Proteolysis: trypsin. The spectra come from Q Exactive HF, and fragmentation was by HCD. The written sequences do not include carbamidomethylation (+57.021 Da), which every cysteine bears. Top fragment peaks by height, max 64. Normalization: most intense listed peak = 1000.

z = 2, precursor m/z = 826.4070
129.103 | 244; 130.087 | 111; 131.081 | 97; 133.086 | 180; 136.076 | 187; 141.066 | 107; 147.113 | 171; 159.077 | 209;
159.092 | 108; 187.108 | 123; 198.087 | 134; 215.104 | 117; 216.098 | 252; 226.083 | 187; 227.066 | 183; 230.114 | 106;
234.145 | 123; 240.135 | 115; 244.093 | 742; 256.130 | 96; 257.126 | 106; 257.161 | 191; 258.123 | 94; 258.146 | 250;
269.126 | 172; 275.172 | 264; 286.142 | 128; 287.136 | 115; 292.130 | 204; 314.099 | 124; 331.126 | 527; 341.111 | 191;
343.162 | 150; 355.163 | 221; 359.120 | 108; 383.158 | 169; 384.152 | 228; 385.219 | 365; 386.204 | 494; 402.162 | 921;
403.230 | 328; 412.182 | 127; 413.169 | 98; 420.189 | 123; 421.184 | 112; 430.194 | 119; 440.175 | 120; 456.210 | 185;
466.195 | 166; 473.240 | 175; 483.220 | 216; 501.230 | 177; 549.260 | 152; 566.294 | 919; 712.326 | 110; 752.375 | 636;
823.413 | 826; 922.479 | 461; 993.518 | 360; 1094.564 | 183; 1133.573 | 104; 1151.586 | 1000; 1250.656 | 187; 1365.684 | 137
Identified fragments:
147.11	y1
275.17	y2
403.23	y3
566.29	y4
752.38	y5
823.41	y6
922.48	y7
993.52	y8
1094.56	y9
1151.59	y10
1250.66	y11
1365.68	y12
159.08	b2
287.14	b3
402.16	b4
501.23	b5
129.10	y1-H2O
130.09	y1-NH3
257.16	y2-H2O
258.15	y2-NH3
385.22	y3-H2O
386.20	y3-NH3
1133.57	y10-H2O
141.07	b2-H2O
269.13	b3-H2O
384.15	b4-H2O
483.22	b5-H2O
712.33	b8-H2O
131.08	a2
473.24	a5
187.11	int(DV-CO)
198.09	int(SQ-H2O)
215.10	int(DV)
216.10	int(SQ)
230.11	int(GTA)
244.09	int(QD)
257.13	int(QQ)
258.12	int(AW)
292.13	int(YQ)
331.13	int(SQD)
343.16	int(QDV)
420.19	int(YQQ)
421.18	int(AWY)
430.19	int(SQDV)
136.08	Imm-Y
159.09	Imm-W
Interpretation: ASQDVGTAVAWYQQK (confident, 99%)
Formula: C73H110N20O24
Calculated monoisotopic mass: 1650.8002 Da
Precursor neutral mass: 1650.799 Da
Order taken from the database: A1-S2